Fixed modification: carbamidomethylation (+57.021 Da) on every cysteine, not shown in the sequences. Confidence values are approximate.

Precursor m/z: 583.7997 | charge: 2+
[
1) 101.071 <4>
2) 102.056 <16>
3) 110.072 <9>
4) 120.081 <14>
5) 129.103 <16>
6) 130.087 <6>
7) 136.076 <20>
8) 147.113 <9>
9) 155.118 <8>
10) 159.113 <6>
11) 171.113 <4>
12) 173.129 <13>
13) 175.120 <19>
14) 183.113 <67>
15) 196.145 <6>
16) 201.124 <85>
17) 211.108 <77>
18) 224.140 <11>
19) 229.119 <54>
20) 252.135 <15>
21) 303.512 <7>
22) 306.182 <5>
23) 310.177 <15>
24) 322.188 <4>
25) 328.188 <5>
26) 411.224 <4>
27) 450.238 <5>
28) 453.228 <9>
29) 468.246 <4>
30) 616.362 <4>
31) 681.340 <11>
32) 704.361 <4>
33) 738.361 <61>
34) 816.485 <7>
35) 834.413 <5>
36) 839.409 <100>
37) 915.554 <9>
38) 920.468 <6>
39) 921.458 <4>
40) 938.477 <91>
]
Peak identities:
175.120: y1
322.188: y2
453.228: y3
681.340: y5
738.361: y6
839.409: y7
938.477: y8
229.119: b2
328.188: b3
920.468: y8-H2O
921.458: y8-NH3
211.108: b2-H2O
310.177: b3-H2O
411.224: b4-H2O
468.246: b5-H2O
102.056: a1
201.124: a2
120.081: F immonium
ID: (fo)-TVVTGVEMFR, 0.65

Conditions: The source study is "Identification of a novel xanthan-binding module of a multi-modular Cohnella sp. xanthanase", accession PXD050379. Species sampled: Cohnella sp. Sample conditions: strain: 56 VKM B-36720; genome: JAZDQE000000000; material: culture supernatant (secretome); extract: in-gel tryptic digest. Digestion enzyme: trypsin. How were the spectra acquired? On Q Exactive HF, using HCD.